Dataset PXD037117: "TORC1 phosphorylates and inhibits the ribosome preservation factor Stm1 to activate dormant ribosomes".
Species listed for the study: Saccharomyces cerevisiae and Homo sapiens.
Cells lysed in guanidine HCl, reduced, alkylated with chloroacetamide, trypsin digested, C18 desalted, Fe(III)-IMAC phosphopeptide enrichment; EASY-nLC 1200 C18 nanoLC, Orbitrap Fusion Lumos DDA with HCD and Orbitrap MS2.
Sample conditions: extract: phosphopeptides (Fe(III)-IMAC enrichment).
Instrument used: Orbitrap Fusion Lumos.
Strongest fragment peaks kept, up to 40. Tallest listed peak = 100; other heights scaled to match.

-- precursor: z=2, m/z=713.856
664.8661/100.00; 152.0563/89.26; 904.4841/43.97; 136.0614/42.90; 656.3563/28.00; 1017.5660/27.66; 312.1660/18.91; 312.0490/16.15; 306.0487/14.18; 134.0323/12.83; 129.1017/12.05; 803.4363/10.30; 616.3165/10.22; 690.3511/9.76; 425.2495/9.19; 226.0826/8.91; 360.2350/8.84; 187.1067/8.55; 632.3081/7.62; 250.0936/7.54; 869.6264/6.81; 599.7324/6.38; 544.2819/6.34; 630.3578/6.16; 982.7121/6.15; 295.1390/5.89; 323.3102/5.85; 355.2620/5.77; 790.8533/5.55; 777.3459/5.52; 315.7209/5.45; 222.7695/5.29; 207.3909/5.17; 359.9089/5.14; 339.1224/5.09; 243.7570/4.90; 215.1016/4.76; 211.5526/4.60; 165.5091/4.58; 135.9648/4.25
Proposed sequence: S[Phospho]NKITITNDKGR (0.99)
Molecular formula: C55H100N19O23P
Calculated mass: 1425.6977 Da
Bond coverage: 6 of 11
Fragment matches: 664.87 is prec-H3PO4(2+), 904.48 is y8, 1017.57 is y9, 312.17 is b3-H3PO4, 803.44 is y7, 690.35 is y6, 425.25 is b4-H3PO4, 360.24 is y3, 630.36 is y11(2+)